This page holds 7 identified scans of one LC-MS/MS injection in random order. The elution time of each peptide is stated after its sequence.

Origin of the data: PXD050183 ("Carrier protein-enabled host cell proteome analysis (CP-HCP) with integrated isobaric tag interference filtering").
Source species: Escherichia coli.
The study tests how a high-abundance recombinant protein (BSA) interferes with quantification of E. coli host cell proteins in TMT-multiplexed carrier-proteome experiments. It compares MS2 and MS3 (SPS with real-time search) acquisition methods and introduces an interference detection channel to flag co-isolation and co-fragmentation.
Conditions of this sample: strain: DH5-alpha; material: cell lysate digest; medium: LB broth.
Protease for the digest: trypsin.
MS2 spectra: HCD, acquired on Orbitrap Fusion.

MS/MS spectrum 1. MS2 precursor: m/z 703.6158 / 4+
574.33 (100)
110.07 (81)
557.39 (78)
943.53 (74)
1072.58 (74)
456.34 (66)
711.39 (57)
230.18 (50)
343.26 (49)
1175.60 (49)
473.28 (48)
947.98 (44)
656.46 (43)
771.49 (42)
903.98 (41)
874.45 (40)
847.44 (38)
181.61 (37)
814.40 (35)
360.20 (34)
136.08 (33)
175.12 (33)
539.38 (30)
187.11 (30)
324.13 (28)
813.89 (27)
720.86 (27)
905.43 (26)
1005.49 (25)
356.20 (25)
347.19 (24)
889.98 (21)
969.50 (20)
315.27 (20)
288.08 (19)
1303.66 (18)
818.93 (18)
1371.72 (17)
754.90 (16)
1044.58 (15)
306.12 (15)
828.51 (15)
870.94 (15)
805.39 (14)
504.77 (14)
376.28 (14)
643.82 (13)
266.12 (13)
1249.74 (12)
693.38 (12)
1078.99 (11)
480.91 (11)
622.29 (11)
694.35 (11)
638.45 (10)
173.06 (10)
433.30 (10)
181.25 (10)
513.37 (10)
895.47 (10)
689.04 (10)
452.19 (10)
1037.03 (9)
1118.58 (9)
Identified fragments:
- 110.07: immonium H
- 136.08: immonium Y
- 173.06: int. DG
- 175.12: y1
- 266.12: int. HQ
- 288.08: int. DGD
- 306.12: int. GEH-H2O
- 315.27: a1
- 324.13: int. GEH
- 343.26: b1
- 347.19: y6-H2O^2+
- 356.20: y6^2+
- 360.20: y3
- 452.19: int. GEHQ
- 456.34: b2
- 473.28: y4
- 480.91: y12^3+
- 539.38: b3-H2O
- 557.39: b3
- 574.33: y5
- 638.45: b4-H2O
- 643.82: y11-NH3^2+
- 656.46: b4
- 693.38: y6-H2O
- 711.39: y6
- 720.86: y12^2+
- 754.90: b12^2+
- 771.49: b5
- 805.39: y14-NH3^2+
- 813.89: y14^2+
- 814.40: y14^2+ 13C
- 818.93: b13^2+
- 828.51: b6
- 847.44: b14^2+
- 874.45: y7
- 895.47: b15-NH3^2+
- 903.98: b15^2+
- 943.53: b7
- 969.50: b16^2+
- 1005.49: y8
- 1044.58: a8
- 1072.58: b8
- 1118.58: y9
- 1175.60: y10
- 1303.66: y11
- 1371.72: b11
What it could be:
  (tmt)-IITVDGDEIGEHQGLMYHTLGQR - confident
Recorded at 61.6 min

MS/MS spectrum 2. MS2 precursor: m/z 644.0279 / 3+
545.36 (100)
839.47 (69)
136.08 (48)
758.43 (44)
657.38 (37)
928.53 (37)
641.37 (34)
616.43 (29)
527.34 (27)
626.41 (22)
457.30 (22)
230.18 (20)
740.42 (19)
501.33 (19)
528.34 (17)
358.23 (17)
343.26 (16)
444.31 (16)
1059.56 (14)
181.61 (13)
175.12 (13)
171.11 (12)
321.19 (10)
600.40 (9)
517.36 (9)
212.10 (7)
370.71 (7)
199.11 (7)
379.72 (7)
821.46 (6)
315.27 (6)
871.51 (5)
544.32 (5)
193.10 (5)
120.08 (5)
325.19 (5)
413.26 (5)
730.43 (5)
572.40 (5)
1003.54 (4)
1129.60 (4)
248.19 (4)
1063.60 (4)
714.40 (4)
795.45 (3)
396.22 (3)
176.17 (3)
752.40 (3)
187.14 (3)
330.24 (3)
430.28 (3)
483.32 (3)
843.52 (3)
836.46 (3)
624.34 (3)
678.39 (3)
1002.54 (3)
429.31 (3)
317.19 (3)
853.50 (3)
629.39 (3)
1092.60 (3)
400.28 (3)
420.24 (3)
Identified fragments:
- 136.08: immonium Y
- 171.11: int. VA
- 175.12: y1
- 199.11: int. PT
- 212.10: int. PN
- 317.19: y3
- 321.19: y6^2+
- 325.19: int. PNL
- 396.22: int. PNLA
- 420.24: y8^2+
- 429.31: a2
- 430.28: y4
- 457.30: b2
- 528.34: b3
- 544.32: y5
- 624.34: y6-NH3
- 641.37: y6
- 657.38: b4
- 730.43: a5
- 740.42: b5-H2O
- 758.43: b5
- 821.46: y8-H2O
- 839.47: y8
- 843.52: a6
- 853.50: b6-H2O
- 871.51: b6
- 928.53: b7
- 1002.54: y9
- 1059.56: y10
What it could be:
  (tmt)-QVAETIGYPTPNLAAR - confident
Recorded at 31.6 min

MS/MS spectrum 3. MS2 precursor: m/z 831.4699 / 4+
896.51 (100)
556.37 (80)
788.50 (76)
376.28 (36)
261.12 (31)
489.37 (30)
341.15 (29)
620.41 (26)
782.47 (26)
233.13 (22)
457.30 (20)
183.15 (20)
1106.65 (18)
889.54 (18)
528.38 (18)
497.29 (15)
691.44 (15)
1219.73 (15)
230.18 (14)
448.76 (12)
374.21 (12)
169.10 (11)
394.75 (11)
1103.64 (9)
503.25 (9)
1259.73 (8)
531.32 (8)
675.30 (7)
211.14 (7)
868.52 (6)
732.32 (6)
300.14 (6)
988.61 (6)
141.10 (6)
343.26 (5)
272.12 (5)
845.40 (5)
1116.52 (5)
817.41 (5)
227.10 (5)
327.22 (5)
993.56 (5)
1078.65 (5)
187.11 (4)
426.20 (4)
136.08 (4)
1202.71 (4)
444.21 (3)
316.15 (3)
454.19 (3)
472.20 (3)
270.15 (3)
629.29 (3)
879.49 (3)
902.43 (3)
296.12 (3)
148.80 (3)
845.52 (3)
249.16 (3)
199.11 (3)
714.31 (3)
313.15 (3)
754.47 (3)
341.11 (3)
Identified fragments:
- 136.08: immonium Y
- 141.10: int. PA-CO
- 169.10: int. PA
- 183.15: int. PI-CO
- 199.11: int. TP
- 211.14: int. PI
- 227.10: int. PE
- 233.13: int. PY-CO
- 261.12: int. PY
- 270.15: int. TPA
- 272.12: int. GVD
- 300.14: int. PAM
- 316.15: int. DVT
- 341.15: int. PEN
- 343.26: b1
- 374.21: int. IPY
- 376.28: y1
- 394.75: y5^2+
- 457.30: b2
- 489.37: y2
- 503.25: int. PYIE
- 528.38: a3
- 556.37: b3
- 620.41: y3
- 675.30: int. PYIEGD
- 691.44: y4
- 754.47: a5
- 782.47: b5
- 788.50: y5
- 868.52: a6
- 879.49: b6-NH3
- 889.54: y6
- 896.51: b6
- 988.61: y7
- 993.56: b7
- 1078.65: a8
- 1103.64: y8
- 1106.65: b8
- 1202.71: y9
- 1219.73: b9
- 1259.73: y10
What it could be:
  (tmt)-LNVPENPIIPYIEGDGIGVDVTPAMLK(tmt) - confident
Recorded at 87.5 min

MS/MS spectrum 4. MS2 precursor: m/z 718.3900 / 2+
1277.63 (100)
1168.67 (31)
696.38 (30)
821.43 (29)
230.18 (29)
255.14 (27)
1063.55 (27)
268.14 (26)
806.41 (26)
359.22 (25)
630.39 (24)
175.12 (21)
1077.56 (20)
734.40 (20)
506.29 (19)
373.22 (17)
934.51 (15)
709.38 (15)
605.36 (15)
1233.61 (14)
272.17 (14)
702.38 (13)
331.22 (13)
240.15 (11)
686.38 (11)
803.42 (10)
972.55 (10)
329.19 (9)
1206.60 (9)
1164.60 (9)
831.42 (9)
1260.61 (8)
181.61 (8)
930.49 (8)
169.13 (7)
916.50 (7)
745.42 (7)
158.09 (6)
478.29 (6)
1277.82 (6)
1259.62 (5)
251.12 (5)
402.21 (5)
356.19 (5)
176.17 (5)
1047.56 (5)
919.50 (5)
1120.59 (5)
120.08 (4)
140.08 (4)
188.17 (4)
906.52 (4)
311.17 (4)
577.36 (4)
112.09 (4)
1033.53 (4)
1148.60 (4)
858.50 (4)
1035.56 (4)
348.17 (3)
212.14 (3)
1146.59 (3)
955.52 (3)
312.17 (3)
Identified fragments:
- 112.09: immonium R-NH3
- 120.08: immonium F
- 158.09: y1-NH3
- 175.12: y1
- 255.14: y2-NH3
- 272.17: y2
- 331.22: a1
- 356.19: y3-NH3
- 359.22: b1
- 373.22: y3
- 478.29: a2
- 506.29: b2
- 577.36: a3
- 605.36: b3
- 702.38: y6
- 709.38: parent-H2O^2+
- 734.40: b4
- 803.42: b5-H2O
- 821.43: b5
- 831.42: y7
- 906.52: a6
- 916.50: b6-H2O
- 930.49: y8
- 934.51: b6
- 1035.56: a7
- 1063.55: b7
- 1077.56: y9
- 1146.59: b8-H2O
- 1164.60: b8
What it could be:
  (tmt)-EFVESLETPR - confident
Recorded at 22.1 min

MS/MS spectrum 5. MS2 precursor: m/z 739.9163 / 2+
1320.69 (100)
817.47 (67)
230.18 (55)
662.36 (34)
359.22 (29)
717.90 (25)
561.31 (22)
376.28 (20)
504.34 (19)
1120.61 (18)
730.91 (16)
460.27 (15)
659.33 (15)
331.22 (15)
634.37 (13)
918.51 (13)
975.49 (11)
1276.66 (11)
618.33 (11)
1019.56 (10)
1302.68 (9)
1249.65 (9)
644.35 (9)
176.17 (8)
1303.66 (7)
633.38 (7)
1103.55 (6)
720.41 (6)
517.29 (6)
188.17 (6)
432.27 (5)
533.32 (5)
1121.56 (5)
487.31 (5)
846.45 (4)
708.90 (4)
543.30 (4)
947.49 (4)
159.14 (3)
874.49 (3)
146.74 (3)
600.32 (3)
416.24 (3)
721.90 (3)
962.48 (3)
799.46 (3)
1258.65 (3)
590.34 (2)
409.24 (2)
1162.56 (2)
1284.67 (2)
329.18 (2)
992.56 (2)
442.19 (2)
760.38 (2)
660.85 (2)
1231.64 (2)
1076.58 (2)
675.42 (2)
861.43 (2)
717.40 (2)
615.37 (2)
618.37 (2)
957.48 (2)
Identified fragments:
- 331.22: a1
- 359.22: b1
- 376.28: y1
- 409.24: y5^2+
- 432.27: a2
- 442.19: int. PSEQ
- 460.27: b2
- 487.31: y2-NH3
- 504.34: y2
- 533.32: a3
- 543.30: b3-H2O
- 561.31: b3
- 615.37: y3-H2O
- 633.38: y3
- 634.37: a4
- 644.35: b4-H2O
- 662.36: b4
- 720.41: y4
- 730.91: parent-H2O^2+
- 799.46: y5-H2O
- 817.47: y5
- 846.45: b6
- 918.51: y6
- 947.49: a7
- 957.48: b7-H2O
- 975.49: b7
- 1019.56: y7
- 1103.55: b8
- 1120.61: y8
What it could be:
  (tmt)-ETTTPSEQK(tmt) - confident
Recorded at 4.7 min

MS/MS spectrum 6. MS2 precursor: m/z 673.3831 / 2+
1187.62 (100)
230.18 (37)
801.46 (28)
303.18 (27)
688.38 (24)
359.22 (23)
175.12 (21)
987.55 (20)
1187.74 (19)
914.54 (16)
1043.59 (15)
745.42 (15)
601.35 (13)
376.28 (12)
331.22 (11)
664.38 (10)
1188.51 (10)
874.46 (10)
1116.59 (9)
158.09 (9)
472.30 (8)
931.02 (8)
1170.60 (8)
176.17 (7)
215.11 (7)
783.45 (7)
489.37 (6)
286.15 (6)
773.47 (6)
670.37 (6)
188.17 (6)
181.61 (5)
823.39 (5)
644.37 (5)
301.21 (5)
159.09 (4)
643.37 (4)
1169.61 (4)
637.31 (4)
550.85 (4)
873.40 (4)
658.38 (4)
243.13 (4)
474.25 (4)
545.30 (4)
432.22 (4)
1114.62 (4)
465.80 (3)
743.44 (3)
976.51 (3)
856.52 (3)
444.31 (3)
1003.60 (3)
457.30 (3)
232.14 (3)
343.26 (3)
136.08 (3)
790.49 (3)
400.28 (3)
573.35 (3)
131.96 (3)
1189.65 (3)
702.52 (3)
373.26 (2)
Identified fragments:
- 158.09: y1-NH3
- 175.12: y1
- 215.11: y2-NH3
- 232.14: y2
- 243.13: int. IE
- 286.15: y3-NH3
- 303.18: y3
- 331.22: a1
- 359.22: b1
- 432.22: y4
- 444.31: a2
- 472.30: b2
- 545.30: y5
- 573.35: a3
- 601.35: b3
- 658.38: y6
- 664.38: parent-H2O^2+
- 670.37: b4-H2O
- 688.38: b4
- 745.42: y7
- 783.45: b5-H2O
- 801.46: b5
- 874.46: y8
- 914.54: b6
- 987.55: y9
- 1043.59: b7
- 1114.62: b8
What it could be:
  (tmt)-EIESIIEAGR - confident
Recorded at 30.3 min

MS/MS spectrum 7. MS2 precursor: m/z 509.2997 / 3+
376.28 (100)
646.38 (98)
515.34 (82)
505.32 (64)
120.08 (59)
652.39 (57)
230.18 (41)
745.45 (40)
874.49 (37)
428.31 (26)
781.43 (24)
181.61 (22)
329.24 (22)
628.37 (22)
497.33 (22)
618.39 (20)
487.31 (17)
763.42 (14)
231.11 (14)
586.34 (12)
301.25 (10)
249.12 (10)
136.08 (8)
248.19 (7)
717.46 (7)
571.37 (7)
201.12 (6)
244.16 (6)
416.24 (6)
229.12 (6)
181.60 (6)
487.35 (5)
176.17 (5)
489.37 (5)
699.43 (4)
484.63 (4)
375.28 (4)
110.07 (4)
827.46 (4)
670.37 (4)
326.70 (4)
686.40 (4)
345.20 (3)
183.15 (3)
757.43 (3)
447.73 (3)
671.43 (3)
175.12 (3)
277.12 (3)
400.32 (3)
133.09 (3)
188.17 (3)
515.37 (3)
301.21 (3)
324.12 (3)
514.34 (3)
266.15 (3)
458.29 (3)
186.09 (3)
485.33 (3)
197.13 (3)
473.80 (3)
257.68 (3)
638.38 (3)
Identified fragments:
- 120.08: immonium F
- 244.16: y2-H2O^2+
- 249.12: int. EF-CO
- 277.12: int. EF
- 301.25: a1
- 326.70: y3^2+
- 329.24: b1
- 376.28: y1
- 400.32: a2
- 428.31: b2
- 487.31: y2-H2O
- 487.35: a3
- 497.33: b3-H2O
- 505.32: y2
- 515.34: b3
- 618.39: a4
- 628.37: b4-H2O
- 646.38: b4
- 652.39: y3
- 717.46: a5
- 745.45: b5
- 763.42: y4-H2O
- 781.43: y4
- 874.49: b6
What it could be:
  (tmt)-VVSMVEFEK(tmt) - confident
Recorded at 64.3 min